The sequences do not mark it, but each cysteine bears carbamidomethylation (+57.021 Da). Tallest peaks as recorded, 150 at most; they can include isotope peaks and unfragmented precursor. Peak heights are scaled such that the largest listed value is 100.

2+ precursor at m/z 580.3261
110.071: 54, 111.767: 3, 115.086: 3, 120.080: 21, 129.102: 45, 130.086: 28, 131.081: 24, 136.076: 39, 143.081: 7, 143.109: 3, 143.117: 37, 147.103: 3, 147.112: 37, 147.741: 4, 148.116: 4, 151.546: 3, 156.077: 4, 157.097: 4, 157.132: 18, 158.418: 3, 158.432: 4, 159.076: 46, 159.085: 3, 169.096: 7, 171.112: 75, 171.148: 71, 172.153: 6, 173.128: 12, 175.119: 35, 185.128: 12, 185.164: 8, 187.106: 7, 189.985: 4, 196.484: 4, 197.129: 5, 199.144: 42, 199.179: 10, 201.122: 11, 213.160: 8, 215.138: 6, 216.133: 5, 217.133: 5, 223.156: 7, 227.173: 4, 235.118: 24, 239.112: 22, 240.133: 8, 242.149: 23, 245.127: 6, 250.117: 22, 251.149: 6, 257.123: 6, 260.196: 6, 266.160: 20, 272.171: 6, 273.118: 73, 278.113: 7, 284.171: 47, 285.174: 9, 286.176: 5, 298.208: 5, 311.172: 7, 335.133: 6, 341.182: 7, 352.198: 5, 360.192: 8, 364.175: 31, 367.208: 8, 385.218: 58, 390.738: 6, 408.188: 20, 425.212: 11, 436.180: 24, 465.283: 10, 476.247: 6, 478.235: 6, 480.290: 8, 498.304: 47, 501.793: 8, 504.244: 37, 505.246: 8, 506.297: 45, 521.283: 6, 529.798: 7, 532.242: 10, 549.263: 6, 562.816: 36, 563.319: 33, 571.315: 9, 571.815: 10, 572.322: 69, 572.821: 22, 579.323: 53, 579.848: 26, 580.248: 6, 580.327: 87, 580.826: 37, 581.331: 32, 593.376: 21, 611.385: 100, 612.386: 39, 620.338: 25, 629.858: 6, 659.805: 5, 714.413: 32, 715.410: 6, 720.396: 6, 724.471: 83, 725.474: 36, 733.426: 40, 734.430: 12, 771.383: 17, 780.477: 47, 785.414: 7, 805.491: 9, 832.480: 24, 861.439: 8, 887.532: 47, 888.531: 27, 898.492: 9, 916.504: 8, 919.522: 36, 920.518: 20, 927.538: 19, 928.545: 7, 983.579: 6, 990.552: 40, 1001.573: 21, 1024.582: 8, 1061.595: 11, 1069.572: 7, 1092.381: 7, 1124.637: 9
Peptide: TGNYLLLTHK
Posterior probability: 0.99
Elemental formula: C53H86N14O15; Calculated mass: 1158.6397 Da; Bond coverage: 9 of 9; Source protein: ATP-dependent RNA helicase homolog DQX1 (DQX1, Q8TE96); Residues: 610-619; Measured neutral mass: 1158.638 Da; Residues whose order the peaks leave open: none
What each peak is: 110.071 -> imm. H, 129.102 -> y1-H2O, 130.086 -> y1-NH3, 131.081 -> a2, 136.076 -> imm. Y, 147.112 -> y1, 148.116 -> y1 M+1, 159.076 -> b2, 266.160 -> y2-H2O, 273.118 -> b3, 284.171 -> y2, 285.174 -> y2 M+1, 335.133 -> internal GNY, 352.198 -> internal LTH, 367.208 -> y3-H2O, 385.218 -> y3, 408.188 -> a4, 436.180 -> b4, 465.283 -> internal LLTH, 480.290 -> y4-H2O, 498.304 -> y4, 521.283 -> y9-NH3(2+), 529.798 -> y9(2+), 532.242 -> b5-NH3, 549.263 -> b5, 571.315 -> precursor-H2O(2+), 571.815 -> precursor-NH3(2+), 580.327 -> precursor(2+), 580.826 -> precursor(2+) M+1, 581.331 -> precursor(2+) M+2, 593.376 -> y5-H2O, 611.385 -> y5, 612.386 -> y5 M+1, 724.471 -> y6, 725.474 -> y6 M+1, 887.532 -> y7, 888.531 -> y7 M+1, 1001.573 -> y8

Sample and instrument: The sample comes from Homo sapiens. Fragment ions were generated by HCD.